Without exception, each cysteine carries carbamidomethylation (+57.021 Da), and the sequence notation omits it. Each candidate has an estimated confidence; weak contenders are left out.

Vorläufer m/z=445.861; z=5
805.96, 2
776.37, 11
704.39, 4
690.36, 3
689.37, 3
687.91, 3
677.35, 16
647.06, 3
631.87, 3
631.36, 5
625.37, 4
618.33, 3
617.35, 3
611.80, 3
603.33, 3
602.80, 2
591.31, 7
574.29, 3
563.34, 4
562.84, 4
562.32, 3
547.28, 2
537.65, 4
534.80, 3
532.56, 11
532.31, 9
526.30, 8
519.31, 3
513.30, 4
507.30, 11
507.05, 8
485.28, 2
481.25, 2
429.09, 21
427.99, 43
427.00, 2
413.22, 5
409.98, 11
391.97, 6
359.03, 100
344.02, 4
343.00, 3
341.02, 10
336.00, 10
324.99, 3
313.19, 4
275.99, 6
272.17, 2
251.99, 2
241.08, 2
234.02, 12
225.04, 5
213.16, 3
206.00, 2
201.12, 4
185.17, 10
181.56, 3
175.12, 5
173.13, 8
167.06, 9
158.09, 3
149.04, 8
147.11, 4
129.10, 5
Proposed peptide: VTSAQKHVLHVQLNRPNKR
Confidence: 0.90
Could also be: none in contention
Mods: none; Formula: C96H165N35O26; Cleavages seen: 7 of 18; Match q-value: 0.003; Organism: Homo sapiens; Residues the ladder does not order: V1-T2, S3-K6, H7-V8, Q12-K18
Marked peaks:
* 175.12 = y(1)
* 513.30 = y(8)^2
* 562.84 = y(9)^2
* 631.36 = y(10)^2
* 687.91 = y(11)^2
* 805.96 = y(13)^2
* 537.65 = y(13)^3
* 201.12 = b(2)
* 158.09 = y(1)-17
* 173.13 = a(2)

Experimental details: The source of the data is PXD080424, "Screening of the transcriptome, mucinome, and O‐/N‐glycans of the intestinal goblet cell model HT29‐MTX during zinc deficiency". The sample analysed here came from Homo sapiens. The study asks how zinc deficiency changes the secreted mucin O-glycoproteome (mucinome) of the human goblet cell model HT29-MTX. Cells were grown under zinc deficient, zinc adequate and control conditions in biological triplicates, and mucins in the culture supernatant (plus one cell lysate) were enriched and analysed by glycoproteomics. Digested with trypsin. Mass spectrometer: Orbitrap Eclipse. Fragmentation method: HCD.